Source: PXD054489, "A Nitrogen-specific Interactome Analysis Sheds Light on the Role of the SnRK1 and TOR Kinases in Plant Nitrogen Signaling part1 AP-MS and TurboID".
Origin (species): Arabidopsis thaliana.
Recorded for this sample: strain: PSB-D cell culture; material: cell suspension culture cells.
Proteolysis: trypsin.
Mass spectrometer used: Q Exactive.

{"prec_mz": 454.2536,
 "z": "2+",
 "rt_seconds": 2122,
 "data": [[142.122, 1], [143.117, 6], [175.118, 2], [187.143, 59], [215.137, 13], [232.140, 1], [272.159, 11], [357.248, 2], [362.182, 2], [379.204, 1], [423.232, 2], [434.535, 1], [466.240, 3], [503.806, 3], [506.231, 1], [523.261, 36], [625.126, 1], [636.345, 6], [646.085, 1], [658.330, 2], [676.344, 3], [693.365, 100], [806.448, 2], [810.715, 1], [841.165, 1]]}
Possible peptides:
1. TLGIGSFGR	0.99
Modifications: none
Theoretical neutral mass: 906.4923 Da
Error: +0.4 ppm
Explained intensity: 92%
Backbone bonds with an ion: 8 of 8
Measured neutral mass: 906.493 Da
Interpreted peaks: y1 at 175.118, y2 at 232.140, y3 at 379.204, y4 at 466.240, y5 at 523.261, y6 at 636.345, y7 at 693.365, y8 at 806.448, b2 at 215.137, b3 at 272.159, y3-NH3 at 362.182, y5-NH3 at 506.231, y7-NH3 at 676.344, a2 at 187.143